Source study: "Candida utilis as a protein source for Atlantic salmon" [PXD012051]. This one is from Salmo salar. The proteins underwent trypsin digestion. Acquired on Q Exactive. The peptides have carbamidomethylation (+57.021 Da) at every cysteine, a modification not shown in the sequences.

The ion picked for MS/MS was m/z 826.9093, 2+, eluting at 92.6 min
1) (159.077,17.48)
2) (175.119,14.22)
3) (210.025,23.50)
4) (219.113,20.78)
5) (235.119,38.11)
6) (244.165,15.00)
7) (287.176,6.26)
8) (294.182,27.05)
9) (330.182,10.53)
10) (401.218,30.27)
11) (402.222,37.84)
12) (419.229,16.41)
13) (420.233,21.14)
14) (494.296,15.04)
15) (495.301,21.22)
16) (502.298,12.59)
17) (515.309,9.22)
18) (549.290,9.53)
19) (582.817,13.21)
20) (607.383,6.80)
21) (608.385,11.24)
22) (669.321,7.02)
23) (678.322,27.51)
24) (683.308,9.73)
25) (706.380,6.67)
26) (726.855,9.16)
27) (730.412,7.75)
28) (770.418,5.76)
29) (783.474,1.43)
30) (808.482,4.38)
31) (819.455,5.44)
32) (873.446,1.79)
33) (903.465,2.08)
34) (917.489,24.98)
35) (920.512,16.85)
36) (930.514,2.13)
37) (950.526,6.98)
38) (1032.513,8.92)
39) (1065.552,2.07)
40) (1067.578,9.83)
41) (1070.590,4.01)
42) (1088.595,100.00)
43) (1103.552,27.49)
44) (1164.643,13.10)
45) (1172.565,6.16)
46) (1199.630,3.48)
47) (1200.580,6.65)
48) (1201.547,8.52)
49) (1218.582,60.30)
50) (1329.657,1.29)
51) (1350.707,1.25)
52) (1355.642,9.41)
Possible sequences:
1. LSPHN(deam)ADFAFTLYR | secure
Mods: deamidation on N5 | Precursor mass error: +2.8 ppm | Protein's organism: Salmo salar | Measured neutral mass: 1651.804 Da | Order not fixed by the main ion series: L1-S2, A9-Y13
Peak identities:
m/z 175.12: y1
m/z 669.32: y11-H2O 2+
m/z 678.32: y11 2+
m/z 726.86: y12 2+
m/z 770.42: y6
m/z 917.49: y7
m/z 1032.51: y8
m/z 1103.55: y9
m/z 1200.58: y10-H2O
m/z 1201.55: y10-NH3
m/z 1218.58: y10
m/z 1355.64: y11